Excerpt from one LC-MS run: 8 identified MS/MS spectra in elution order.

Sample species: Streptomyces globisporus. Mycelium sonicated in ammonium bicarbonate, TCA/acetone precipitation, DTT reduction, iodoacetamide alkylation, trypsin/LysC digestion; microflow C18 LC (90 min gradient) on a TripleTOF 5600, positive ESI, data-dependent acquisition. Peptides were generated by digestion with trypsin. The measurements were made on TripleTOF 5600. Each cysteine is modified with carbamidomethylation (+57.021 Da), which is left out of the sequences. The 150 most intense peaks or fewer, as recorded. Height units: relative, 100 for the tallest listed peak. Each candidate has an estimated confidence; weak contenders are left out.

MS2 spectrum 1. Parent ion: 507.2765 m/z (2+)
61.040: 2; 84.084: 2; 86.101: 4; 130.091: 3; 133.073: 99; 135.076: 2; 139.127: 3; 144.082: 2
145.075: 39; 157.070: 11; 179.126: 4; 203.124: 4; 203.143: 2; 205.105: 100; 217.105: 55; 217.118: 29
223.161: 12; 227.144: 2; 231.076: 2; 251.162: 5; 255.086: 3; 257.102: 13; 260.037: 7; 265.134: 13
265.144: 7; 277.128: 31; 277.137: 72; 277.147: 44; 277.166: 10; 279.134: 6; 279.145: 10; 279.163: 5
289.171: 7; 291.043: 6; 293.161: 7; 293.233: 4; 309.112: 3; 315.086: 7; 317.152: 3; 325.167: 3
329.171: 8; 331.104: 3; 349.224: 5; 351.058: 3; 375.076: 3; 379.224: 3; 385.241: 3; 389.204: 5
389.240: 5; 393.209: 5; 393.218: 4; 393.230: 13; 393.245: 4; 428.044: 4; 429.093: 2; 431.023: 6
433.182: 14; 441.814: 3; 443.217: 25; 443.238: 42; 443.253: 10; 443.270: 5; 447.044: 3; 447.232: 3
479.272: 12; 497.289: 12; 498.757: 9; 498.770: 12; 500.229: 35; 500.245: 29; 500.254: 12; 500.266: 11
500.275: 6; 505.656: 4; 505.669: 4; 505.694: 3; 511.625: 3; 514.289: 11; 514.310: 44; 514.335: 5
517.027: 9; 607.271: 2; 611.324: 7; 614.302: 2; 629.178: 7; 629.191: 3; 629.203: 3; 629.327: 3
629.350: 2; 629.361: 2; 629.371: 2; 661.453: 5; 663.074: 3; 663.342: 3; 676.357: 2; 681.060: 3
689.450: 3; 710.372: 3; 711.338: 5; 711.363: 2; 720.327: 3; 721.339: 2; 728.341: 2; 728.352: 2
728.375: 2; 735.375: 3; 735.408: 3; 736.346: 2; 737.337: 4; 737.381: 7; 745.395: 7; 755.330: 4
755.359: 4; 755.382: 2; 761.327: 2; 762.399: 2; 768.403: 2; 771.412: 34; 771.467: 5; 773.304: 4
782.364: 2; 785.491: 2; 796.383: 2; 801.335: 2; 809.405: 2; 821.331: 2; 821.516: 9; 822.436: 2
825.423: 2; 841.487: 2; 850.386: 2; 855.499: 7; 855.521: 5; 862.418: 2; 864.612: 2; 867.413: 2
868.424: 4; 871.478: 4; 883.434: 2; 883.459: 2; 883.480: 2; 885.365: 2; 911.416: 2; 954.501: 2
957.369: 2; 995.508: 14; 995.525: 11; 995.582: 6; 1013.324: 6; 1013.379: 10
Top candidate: LDRDPNRK
Match confidence: 90%
Could also be: none
Theoretical neutral mass: 1012.5414 Da
Taxon: Streptomyces globisporus
Fragment ions: 514.310 (y4) | 500.245 (b4) | 498.770 (precursor-NH3^2) | 497.289 (y4-NH3) | 611.324 (y5-H2O) | 711.338 (b6) | 393.218 (y6^2) | 629.327 (y5) | 883.434 (y7-NH3) | 768.403 (y6-NH3)

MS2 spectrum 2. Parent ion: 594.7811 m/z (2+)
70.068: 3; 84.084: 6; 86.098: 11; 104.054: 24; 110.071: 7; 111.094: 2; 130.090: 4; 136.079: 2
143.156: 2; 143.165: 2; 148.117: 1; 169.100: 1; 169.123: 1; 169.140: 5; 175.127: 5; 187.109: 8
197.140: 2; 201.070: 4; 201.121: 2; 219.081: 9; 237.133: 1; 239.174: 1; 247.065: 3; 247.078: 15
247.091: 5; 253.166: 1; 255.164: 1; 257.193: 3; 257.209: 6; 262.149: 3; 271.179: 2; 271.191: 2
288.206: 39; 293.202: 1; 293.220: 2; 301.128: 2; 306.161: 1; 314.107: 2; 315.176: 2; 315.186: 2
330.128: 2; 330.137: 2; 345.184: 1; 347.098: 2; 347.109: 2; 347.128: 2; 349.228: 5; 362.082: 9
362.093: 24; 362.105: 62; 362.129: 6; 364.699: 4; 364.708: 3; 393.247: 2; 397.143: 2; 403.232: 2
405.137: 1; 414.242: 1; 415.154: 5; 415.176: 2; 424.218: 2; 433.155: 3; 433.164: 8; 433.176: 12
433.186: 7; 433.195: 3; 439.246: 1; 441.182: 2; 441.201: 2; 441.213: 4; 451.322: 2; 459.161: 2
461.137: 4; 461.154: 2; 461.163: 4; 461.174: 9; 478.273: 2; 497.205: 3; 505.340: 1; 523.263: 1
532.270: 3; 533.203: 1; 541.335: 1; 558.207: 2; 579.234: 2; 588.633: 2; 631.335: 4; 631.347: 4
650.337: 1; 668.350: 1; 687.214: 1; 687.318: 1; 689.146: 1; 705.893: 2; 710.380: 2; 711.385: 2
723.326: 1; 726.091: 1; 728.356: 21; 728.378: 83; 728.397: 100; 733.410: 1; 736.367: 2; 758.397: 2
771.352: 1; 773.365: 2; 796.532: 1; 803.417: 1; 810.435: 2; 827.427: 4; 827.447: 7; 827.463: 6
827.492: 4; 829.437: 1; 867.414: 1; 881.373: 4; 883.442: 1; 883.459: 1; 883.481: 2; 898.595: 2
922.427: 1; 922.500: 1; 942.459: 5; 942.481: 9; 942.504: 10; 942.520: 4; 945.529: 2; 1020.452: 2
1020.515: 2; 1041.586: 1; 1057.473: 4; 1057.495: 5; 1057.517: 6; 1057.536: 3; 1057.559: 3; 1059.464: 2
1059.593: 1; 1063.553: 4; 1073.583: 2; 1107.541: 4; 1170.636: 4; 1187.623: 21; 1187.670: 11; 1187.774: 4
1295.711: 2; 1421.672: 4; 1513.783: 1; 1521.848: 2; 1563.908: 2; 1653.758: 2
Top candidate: MDDVPVEDIR
Match confidence: 99%
Could also be: none
Theoretical neutral mass: 1187.5492 Da
Taxon: Streptomyces globisporus
Fragment ions: 728.397 (y6) | 362.105 (b3) | 288.206 (y2) | 104.054 (M immonium) | 247.078 (b2) | 433.176 (a4) | 86.098 (L/I immonium) | 461.174 (b4) | 942.481 (y8) | 219.081 (a2) | 827.463 (y7) | 1057.517 (y9) | 364.699 (y6^2) | 631.335 (y5) | 532.270 (y4) | 70.068 (P immonium) | 330.128 (internal DDV) | 403.232 (y3) | 710.380 (y6-H2O) | 271.179 (y2-NH3) | 441.201 (internal PVED) | 810.435 (y7-NH3) | 414.242 (y7^2)

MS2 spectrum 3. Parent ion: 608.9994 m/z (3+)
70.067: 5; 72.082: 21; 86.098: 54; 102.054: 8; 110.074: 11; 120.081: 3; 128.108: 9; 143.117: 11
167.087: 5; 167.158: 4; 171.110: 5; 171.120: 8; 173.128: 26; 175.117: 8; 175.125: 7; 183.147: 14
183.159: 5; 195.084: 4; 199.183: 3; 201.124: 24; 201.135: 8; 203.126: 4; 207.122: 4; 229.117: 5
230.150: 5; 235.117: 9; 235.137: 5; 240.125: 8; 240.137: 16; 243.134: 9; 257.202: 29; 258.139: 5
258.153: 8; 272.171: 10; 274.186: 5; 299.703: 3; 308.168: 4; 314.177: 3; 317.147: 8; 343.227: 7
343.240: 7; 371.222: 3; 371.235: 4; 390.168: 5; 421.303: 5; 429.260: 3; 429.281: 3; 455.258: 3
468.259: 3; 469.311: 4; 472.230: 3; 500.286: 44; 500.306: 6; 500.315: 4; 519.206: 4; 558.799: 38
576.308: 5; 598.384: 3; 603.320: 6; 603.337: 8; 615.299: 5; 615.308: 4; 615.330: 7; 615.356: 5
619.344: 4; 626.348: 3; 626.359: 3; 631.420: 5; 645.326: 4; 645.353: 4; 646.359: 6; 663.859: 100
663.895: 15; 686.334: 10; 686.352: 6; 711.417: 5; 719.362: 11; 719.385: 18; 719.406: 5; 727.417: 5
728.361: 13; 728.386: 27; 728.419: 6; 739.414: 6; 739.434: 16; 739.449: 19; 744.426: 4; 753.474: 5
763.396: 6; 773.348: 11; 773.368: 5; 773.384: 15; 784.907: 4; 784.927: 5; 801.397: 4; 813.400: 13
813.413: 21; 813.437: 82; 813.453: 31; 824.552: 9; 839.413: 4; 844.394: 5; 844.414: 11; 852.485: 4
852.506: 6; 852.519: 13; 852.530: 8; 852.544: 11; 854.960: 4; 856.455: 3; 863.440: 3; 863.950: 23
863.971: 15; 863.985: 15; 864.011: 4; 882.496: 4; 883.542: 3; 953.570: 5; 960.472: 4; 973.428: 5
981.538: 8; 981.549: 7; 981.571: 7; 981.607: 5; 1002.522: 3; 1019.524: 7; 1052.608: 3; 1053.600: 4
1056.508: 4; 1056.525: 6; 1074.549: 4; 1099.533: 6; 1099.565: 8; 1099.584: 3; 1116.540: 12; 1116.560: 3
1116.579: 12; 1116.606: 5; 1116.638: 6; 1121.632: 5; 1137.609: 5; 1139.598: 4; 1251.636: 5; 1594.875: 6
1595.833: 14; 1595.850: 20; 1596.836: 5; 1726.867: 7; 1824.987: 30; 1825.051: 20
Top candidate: VALRDALLEASADPEVR
Match confidence: 99%
Could also be: none
Theoretical neutral mass: 1823.9741 Da
Fragment ions: 86.098 (L/I immonium) | 500.286 (y4) | 1824.987 (precursor) | 72.082 (V immonium) | 739.449 (b7) | 773.384 (y7) | 844.414 (y8) | 143.117 (a2) | 102.054 (E immonium) | 852.530 (b8) | 175.117 (y1) | 981.571 (b9) | 603.320 (precursor-NH3^3) | 686.352 (y6) | 171.110 (b2) | 615.299 (y5) | 70.067 (P immonium) | 953.570 (a9) | 274.186 (y2) | 1121.632 (b11-H2O) | 854.960 (y16-NH3^2) | 626.359 (b6) | 1052.608 (b10)
Probably mixed in: VTGLEPIPYEELGRPR, 3+, precursor 609.33. Ions: 201.124 (b2) | 272.171 (y2) | 727.417 (y6) | 1019.524 (y8) | 1099.565 (b10) | 1116.579 (y9)

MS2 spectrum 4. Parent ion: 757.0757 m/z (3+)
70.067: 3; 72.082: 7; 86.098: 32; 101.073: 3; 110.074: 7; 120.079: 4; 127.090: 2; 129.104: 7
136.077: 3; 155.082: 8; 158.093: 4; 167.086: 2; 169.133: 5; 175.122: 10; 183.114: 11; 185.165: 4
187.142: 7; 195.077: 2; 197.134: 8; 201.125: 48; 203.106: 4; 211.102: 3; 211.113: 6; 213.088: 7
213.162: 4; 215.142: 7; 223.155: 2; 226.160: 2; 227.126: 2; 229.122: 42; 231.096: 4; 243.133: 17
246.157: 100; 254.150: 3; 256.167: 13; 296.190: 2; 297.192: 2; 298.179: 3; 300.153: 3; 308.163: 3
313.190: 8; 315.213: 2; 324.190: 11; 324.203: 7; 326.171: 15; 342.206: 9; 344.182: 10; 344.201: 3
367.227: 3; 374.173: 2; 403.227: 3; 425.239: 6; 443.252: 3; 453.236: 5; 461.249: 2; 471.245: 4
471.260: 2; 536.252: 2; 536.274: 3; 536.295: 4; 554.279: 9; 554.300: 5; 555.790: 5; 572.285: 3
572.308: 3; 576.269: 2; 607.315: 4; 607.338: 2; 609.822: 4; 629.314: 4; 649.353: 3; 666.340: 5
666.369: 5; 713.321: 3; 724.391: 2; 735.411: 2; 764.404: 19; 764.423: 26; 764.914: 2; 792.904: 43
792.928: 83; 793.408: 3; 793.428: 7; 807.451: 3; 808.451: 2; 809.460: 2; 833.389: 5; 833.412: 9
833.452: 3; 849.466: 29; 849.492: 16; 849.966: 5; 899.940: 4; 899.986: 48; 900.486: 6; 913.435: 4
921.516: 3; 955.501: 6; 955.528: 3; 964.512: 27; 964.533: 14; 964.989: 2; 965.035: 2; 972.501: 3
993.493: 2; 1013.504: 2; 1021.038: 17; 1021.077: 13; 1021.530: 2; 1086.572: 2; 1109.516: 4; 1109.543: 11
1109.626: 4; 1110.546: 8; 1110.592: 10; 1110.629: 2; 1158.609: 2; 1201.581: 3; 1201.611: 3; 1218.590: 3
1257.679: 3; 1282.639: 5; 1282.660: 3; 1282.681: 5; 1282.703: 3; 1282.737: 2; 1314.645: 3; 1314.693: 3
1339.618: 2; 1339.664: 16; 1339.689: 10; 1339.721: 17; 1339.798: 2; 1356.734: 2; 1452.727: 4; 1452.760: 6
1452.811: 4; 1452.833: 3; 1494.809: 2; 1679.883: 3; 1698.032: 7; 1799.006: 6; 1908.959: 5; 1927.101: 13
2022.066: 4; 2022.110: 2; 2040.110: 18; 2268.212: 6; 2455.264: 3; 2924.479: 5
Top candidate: EVLETLGPVLTQRPEFVDAR
Match confidence: 99%
Could also be: none
Theoretical neutral mass: 2268.2114 Da
Fragment ions: 246.157 (y2) | 792.928 (y14^2) | 201.125 (a2) | 899.986 (y16^2) | 229.122 (b2) | 86.098 (L/I immonium) | 849.466 (y15^2) | 964.512 (y17^2) | 764.423 (y13^2) | 1021.038 (y18^2) | 243.133 (internal LE) | 326.171 (internal LET-H2O) | 324.190 (b3-H2O) | 344.182 (internal LET) | 175.122 (y1) | 342.206 (b3) | 554.279 (b5-H2O) | 833.412 (y7) | 155.082 (internal GP) | 72.082 (V immonium) | 213.088 (internal ET-H2O) | 793.428 (y14^2 isotope) | 1799.006 (y16) | 900.486 (y16^2 isotope) | 955.501 (y17-H2O^2) | 666.369 (y11^2) | 453.236 (b4-H2O) | 849.966 (y15^2 isotope) | 231.096 (internal ET) | 609.822 (y10^2) | 213.162 (internal VL) | 607.315 (y5) | 120.079 (F immonium) | 471.245 (b4) | 185.165 (internal VL-CO) | 158.093 (y1-NH3) | 1201.581 (y10-NH3) | 1314.693 (y11-NH3) | 972.501 (y8-NH3) | 443.252 (a4) | 572.285 (b5) | 254.150 (internal GPV) | 70.067 (P immonium) | 724.391 (b7-H2O) | 374.173 (internal PEF)

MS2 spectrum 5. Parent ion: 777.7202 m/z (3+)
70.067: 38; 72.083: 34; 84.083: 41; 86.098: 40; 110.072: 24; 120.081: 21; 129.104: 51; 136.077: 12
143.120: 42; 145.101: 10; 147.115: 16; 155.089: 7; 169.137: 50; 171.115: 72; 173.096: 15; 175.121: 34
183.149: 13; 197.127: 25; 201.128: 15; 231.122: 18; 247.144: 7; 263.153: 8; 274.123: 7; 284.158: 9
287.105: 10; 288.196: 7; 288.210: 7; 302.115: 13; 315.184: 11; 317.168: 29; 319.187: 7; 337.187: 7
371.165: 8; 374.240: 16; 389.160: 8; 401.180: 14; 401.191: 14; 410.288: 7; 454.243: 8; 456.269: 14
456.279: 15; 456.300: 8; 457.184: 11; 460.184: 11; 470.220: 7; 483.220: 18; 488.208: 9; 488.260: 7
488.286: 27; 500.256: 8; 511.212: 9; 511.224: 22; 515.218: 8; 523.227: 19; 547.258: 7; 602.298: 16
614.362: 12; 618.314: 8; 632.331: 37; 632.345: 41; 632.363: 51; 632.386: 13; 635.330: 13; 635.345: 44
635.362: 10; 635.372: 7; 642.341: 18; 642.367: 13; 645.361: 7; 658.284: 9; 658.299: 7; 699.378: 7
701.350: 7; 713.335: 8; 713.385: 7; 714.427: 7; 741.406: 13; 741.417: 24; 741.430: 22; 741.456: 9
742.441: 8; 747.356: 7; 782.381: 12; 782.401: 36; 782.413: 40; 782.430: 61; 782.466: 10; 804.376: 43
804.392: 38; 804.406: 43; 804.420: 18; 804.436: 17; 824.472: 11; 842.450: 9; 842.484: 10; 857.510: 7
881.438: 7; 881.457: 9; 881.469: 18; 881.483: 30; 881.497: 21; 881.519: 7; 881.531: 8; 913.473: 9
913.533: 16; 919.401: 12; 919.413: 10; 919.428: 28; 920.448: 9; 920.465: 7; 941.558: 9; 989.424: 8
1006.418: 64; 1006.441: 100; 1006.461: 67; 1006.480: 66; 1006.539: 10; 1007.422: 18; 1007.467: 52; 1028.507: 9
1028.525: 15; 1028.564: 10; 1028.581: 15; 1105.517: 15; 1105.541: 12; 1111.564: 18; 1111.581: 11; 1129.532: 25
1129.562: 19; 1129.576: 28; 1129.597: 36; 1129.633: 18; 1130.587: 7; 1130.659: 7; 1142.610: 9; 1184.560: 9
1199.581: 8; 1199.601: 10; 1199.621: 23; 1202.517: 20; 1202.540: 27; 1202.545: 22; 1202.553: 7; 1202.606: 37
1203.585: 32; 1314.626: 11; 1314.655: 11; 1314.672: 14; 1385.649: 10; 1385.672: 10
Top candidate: KIVDWVTATDPVSDGDGTWLR
Match confidence: 99%
Could also be: none
Theoretical neutral mass: 2330.1543 Da
Fragment ions: 1006.461 (y9) | 804.406 (y7) | 632.345 (y5) | 86.098 (L/I immonium) | 70.067 (P immonium) | 1202.606 (y11) | 1129.597 (b10) | 72.083 (V immonium) | 175.121 (y1) | 919.428 (y8) | 741.430 (b6) | 913.533 (b8) | 456.279 (b4) | 1105.517 (y10) | 456.269 (y3-H2O) | 642.367 (b5) | 824.472 (b7-H2O) | 1111.581 (b10-H2O) | 842.484 (b7) | 920.448 (b18-H2O^2) | 1184.560 (y11-H2O) | 989.424 (y9-NH3)
Probably mixed in: VAADGNFVFFNNLK, 2+, precursor 778.39. Ions: 171.115 (b2) | 374.240 (y3) | 488.286 (y4) | 1028.564 (y8) | 1199.621 (y10) | 1314.655 (y11)

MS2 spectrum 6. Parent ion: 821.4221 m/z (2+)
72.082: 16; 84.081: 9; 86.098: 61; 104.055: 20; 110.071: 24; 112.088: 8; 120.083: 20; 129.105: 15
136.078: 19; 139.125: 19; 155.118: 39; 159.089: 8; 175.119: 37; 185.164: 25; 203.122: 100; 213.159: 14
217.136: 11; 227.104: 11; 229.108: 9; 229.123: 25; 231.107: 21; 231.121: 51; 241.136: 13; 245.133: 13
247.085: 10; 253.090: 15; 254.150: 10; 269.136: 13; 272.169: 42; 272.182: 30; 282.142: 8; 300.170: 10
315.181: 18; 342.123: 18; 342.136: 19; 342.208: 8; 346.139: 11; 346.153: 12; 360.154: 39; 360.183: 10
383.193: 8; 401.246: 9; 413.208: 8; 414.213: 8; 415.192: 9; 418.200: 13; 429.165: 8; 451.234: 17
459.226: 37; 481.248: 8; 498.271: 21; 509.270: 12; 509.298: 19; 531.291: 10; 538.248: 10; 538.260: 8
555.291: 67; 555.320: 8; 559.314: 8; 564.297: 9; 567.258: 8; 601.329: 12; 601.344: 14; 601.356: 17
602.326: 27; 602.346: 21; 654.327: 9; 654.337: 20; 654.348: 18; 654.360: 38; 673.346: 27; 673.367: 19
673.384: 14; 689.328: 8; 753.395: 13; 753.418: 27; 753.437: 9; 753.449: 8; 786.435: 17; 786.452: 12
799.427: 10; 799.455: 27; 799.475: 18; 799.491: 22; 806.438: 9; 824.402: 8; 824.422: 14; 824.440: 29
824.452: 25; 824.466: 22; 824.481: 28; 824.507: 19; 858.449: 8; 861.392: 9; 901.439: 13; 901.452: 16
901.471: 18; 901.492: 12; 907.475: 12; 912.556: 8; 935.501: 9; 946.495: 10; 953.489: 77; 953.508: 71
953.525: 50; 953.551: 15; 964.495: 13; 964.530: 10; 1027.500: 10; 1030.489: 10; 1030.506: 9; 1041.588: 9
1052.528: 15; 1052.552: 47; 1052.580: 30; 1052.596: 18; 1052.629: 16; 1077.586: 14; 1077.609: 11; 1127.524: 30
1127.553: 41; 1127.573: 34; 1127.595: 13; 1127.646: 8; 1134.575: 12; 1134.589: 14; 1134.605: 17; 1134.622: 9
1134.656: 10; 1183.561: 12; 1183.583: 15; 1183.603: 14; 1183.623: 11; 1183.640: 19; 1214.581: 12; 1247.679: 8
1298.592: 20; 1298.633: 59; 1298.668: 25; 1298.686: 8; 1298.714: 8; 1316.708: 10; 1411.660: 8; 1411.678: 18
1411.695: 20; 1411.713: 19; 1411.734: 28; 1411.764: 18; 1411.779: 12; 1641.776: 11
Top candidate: VMLDMVEAVVGPEPR
Match confidence: 99%
Could also be: none
Theoretical neutral mass: 1640.8266 Da
Fragment ions: 203.122 (a2) | 953.508 (y9) | 555.291 (y5) | 86.098 (L/I immonium) | 1298.633 (y12) | 231.121 (b2) | 272.169 (y2) | 654.360 (y6) | 175.119 (y1) | 459.226 (b4) | 1052.580 (y10) | 1411.734 (y13) | 753.418 (y7) | 824.466 (y8) | 498.271 (y4) | 104.055 (M immonium) | 72.082 (V immonium) | 1183.623 (y11) | 254.150 (internal VGP) | 935.501 (y9-H2O) | 383.193 (internal VGPE) | 112.088 (R-NH3 immonium) | 481.248 (y4-NH3) | 538.260 (y5-NH3) | 689.328 (b6)

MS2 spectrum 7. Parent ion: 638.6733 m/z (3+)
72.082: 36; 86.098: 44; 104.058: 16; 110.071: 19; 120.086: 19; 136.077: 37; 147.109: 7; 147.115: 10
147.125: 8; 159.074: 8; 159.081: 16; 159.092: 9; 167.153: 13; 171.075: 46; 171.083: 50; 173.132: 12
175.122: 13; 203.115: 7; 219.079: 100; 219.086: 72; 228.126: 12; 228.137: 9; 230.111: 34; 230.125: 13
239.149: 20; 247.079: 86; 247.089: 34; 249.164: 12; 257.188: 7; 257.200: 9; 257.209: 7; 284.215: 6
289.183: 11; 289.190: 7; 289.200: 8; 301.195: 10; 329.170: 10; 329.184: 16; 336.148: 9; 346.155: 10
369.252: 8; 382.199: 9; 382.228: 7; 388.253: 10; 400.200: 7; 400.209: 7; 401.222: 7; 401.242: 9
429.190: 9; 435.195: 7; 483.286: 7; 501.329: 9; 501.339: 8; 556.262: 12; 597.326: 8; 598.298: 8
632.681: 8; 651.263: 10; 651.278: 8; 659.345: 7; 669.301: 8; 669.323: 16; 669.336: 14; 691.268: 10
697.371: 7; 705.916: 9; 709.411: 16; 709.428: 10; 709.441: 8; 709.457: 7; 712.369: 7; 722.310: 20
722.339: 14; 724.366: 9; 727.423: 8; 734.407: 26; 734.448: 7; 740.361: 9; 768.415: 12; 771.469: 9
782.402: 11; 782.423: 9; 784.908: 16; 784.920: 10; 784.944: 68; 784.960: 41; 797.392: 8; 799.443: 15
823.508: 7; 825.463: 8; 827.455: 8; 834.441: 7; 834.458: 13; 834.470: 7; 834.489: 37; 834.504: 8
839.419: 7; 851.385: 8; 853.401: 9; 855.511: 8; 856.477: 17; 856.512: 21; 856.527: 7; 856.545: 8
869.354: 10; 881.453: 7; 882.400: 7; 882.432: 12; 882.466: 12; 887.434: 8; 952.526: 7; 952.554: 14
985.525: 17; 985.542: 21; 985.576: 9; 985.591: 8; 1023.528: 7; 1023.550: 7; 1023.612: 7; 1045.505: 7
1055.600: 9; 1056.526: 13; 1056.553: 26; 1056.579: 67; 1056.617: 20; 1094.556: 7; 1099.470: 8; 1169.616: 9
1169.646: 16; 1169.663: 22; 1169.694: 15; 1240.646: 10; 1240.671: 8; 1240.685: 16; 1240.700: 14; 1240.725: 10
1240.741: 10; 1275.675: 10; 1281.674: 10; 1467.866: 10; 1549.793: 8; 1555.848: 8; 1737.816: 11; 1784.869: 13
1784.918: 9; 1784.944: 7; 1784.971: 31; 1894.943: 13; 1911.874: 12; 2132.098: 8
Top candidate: DMVTGAVALAEFAHIVAAK
Match confidence: 99%
Could also be: none
Theoretical neutral mass: 1913.0081 Da
Fragment ions: 219.079 (a2) | 247.079 (b2) | 784.944 (y16^2) | 1056.579 (y10) | 86.098 (L/I immonium) | 834.489 (y17^2) | 72.082 (V immonium) | 230.111 (internal TGA) | 734.407 (y15^2) | 1169.663 (y11) | 856.512 (y8) | 985.542 (y9) | 110.071 (H immonium) | 1240.700 (y12) | 289.183 (y3) | 388.253 (y4) | 147.115 (y1) | 709.428 (y7) | 705.916 (y14^2) | 632.681 (precursor-H2O^3) | 501.339 (y5) | 825.463 (y17-H2O^2)

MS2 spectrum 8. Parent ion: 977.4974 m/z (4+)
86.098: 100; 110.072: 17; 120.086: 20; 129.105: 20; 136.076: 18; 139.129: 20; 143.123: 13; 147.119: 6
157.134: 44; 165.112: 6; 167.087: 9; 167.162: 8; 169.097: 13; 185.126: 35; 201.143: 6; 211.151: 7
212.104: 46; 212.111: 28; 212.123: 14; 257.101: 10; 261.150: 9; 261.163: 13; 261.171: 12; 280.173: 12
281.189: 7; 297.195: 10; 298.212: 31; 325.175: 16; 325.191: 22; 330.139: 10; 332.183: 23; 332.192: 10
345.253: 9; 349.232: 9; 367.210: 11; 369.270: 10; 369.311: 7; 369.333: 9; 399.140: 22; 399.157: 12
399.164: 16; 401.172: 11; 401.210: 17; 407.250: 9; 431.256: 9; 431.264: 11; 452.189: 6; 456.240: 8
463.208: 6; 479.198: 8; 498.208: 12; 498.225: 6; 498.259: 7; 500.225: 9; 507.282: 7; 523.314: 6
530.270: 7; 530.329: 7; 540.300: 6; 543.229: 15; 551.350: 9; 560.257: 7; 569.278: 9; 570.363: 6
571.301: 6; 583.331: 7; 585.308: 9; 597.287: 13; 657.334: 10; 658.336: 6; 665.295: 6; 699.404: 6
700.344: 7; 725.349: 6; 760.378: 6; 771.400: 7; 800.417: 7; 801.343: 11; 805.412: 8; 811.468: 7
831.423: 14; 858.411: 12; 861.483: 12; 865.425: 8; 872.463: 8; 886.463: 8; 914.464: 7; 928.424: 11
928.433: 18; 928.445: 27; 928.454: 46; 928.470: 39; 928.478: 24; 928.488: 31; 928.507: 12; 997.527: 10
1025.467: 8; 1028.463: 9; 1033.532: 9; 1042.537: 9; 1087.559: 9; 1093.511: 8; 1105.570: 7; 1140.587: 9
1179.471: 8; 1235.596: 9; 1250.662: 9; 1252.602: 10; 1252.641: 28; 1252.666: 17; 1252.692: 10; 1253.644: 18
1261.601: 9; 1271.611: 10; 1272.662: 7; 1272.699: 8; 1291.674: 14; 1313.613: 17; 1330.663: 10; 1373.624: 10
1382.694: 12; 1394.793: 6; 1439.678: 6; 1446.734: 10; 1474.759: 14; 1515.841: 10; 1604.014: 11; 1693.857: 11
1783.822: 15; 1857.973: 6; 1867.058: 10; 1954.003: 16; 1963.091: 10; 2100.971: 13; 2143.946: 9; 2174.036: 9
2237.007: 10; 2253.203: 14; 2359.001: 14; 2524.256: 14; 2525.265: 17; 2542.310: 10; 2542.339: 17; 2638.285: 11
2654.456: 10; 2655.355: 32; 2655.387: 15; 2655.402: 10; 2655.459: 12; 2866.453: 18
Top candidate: AILASLEEQLTKVEAELREEMSALPNLPADDVVAGGK
Match confidence: 90%
Could also be: none
Theoretical neutral mass: 3906.0296 Da
Taxon: Streptomyces globisporus
Fragment ions: 86.098 (L/I immonium) | 157.134 (a2) | 928.470 (y10) | 185.126 (b2) | 298.212 (b3) | 1252.641 (y13) | 2866.453 (b26) | 1253.644 (y13 isotope) | 2525.265 (b23-H2O isotope) | 2655.387 (b24) | 2524.256 (b23-H2O) | 2253.203 (b20) | 831.423 (y9) | 597.287 (internal PADDVV) | 431.264 (y5) | 332.192 (y4) | 2542.310 (b23) | 551.350 (b6-H2O) | 530.329 (y6) | 760.378 (y8)